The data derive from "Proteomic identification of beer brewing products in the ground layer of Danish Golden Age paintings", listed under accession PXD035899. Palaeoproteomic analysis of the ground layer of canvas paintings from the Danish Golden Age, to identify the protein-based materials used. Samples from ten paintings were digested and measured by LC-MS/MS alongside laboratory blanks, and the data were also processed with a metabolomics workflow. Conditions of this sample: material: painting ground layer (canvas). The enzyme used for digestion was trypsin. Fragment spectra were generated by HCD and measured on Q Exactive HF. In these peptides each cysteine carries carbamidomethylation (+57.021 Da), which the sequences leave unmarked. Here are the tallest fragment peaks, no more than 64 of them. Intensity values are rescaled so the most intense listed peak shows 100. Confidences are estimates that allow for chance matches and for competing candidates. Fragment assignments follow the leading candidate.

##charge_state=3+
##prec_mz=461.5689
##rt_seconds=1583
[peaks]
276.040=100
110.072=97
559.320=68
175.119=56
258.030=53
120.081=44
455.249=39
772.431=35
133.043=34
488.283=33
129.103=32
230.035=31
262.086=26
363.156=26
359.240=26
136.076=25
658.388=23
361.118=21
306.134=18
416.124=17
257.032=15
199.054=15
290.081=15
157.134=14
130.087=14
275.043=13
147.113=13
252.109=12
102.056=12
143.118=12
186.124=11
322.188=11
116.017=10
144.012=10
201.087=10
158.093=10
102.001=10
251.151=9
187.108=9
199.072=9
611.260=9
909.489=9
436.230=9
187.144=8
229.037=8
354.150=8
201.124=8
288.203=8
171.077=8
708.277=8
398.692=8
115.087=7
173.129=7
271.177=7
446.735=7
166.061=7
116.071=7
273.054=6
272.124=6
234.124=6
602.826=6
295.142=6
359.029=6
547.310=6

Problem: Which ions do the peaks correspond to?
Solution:
m/z 175.119: y1+ +R
m/z 288.203: y2+ +I
m/z 359.240: y3+ +A
m/z 488.283: y4+ +E
m/z 559.320: y5+ +A
m/z 658.388: y6+ +V
m/z 772.431: y7+ +N
m/z 909.489: y8+ +H
m/z 455.249: y8++
m/z 547.310: y10++ +AI
m/z 290.081: b2+ +CQ[Deamidated]
m/z 361.118: b3+ +A
m/z 611.260: b5+ +IH
m/z 306.134: b5++
m/z 363.156: b6++ +N
m/z 158.093: y1-NH3+
m/z 271.177: y2-NH3+
m/z 446.735: y8-NH3++
m/z 602.826: y11-H2O++
m/z 273.054: b2-NH3+
m/z 708.277: b6-NH3+
m/z 354.150: b6-H2O++
m/z 133.043: a1+
m/z 262.086: a2+
m/z 201.087: internal Q[Deamidated]A
m/z 251.151: internal IH
m/z 252.109: internal HN
m/z 272.124: internal AEA
m/z 322.188: internal AIH
m/z 436.230: internal AIHN
m/z 102.056: imm(E)
m/z 110.072: imm(H)

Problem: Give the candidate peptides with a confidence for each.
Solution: CQ[Deamidated]AIHNVAEAIR 0.99

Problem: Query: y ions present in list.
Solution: y1, y2, y3, y4, y5, y6, y7, y8 and y10.

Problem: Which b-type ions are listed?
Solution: b2, b3, b5 and b6.